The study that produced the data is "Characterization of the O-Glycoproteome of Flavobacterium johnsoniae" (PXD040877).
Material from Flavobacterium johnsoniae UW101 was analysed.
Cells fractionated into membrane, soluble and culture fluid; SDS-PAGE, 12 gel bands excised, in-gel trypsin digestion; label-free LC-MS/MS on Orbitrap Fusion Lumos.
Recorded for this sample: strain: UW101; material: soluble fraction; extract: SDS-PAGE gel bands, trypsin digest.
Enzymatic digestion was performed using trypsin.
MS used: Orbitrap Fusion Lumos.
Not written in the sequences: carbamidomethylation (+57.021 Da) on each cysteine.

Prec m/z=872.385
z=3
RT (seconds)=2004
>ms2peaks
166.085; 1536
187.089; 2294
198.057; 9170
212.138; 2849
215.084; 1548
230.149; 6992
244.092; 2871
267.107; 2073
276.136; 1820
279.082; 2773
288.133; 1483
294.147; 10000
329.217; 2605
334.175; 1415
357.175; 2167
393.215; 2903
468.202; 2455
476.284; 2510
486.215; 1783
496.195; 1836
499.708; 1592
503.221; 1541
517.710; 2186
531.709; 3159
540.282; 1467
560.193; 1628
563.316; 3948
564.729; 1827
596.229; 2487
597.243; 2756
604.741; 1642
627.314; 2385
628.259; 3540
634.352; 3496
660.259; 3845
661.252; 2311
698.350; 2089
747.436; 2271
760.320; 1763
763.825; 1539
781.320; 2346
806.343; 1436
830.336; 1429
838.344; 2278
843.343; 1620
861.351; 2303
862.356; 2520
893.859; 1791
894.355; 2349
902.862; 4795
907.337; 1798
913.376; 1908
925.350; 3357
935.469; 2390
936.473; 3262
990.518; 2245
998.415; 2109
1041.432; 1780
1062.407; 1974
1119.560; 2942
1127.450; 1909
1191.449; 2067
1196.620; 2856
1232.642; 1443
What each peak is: 215.084 (b2-CH4SO), 230.149 (y2-CH4SO), 276.136 (y2-H2O), 279.082 (b2), 294.147 (y2), 329.217 (y3-CH4SO), 334.175 (internal SFV), 357.175 (internal LEN), 393.215 (y3), 476.284 (y4-CH4SO), 486.215 (internal LENE), 496.195 (b5-CH4SO), 503.221 (internal HTTY), 531.709 (b9(2+)), 540.282 (y4), 560.193 (b5), 563.316 (y5-CH4SO), 596.229 (b10(2+)), 597.243 (b6-CH4SO), 627.314 (y5), 634.352 (y6-CH4SO), 660.259 (b11(2+)), 698.350 (y6), 747.436 (y7-CH4SO), 781.320 (b13(2+)), 838.344 (b14(2+)), 861.351 (b8-CH4SO), 862.356 (b8-CH4SO M+1), 893.859 (b15-H2O(2+)), 894.355 (b15-NH3(2+)), 902.862 (b15(2+)), 907.337 (b8-H2O), 925.350 (b8), 990.518 (y9-CH4SO), 998.415 (b9-CH4SO), 1062.407 (b9), 1119.560 (y10-CH4SO), 1127.450 (b10-CH4SO), 1191.449 (b10), 1232.642 (y11-CH4SO)
Likeliest peptide: M[Oxidation]MSGHTTYHEQLENELASFVM[Oxidation]K
Conf.: moderate, 75%
Also possible: MM[Oxidation]SGHTTYHEQLENELASFVM[Oxidation]K - very weak, 20%
Protein match: 8-amino-7-oxononanoate synthase (Fjoh_2419, A5FH75)
Protein positions: 85-106
Taxon: Flavobacterium johnsoniae
Measured neutral mass: 2614.133 Da